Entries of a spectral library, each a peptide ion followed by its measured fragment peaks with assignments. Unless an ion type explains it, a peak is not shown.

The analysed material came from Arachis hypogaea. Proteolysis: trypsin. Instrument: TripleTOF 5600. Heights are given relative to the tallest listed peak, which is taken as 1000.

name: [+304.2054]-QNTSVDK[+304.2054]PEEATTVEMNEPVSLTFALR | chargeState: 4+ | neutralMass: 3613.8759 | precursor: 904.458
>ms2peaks
[175.122, 245] [y1] [284.159, 222] [internal-PVS] [427.179, 201] [internal-PEEA] [506.311, 120] [y4] [547.313, 121] [b2]
[607.362, 243] [y5] [648.367, 180] [b3] [691.389, 323] [b7^2+] [720.432, 305] [y6] [735.396, 148] [b4]
[807.464, 470] [y7] [868.966, 122] [b10^2+] [906.524, 242] [y8] [949.475, 214] [b6] [996.512, 239] [b13-H2O^2+]
[1003.585, 1000] [y9] [1005.531, 120] [b13^2+] [1046.558, 161] [b14-NH3^2+] [1119.578, 162] [b15^2+] [1992.074, 121] [b13-H2O]
Confidence: almost certain

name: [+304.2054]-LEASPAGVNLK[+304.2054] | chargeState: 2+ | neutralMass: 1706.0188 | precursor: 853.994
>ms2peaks
[305.211, 605] [whole tag] [451.318, 732] [y1] [547.335, 1000] [b2] [618.383, 418] [b3] [705.422, 707] [b4]
[845.488, 261] [parent-NH3^2+] [930.510, 305] [b7] [1143.609, 477] [b9] [1160.713, 379] [y9] [1289.736, 327] [y10]
Confidence: almost certain

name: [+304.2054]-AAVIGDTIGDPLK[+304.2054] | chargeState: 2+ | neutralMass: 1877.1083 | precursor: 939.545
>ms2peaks
[305.212, 356] [whole tag] [376.251, 1000] [b1] [419.288, 134] [a2] [447.286, 846] [b2] [451.312, 364] [y1]
[518.364, 280] [a3] [546.362, 459] [b3] [659.432, 384] [b4] [716.472, 183] [b5] [831.499, 359] [b6]
[1027.603, 184] [b8-H2O] [1045.636, 152] [b8] [1217.684, 926] [b10] [1332.750, 461] [y10] [1431.825, 153] [y11]
Confidence: almost certain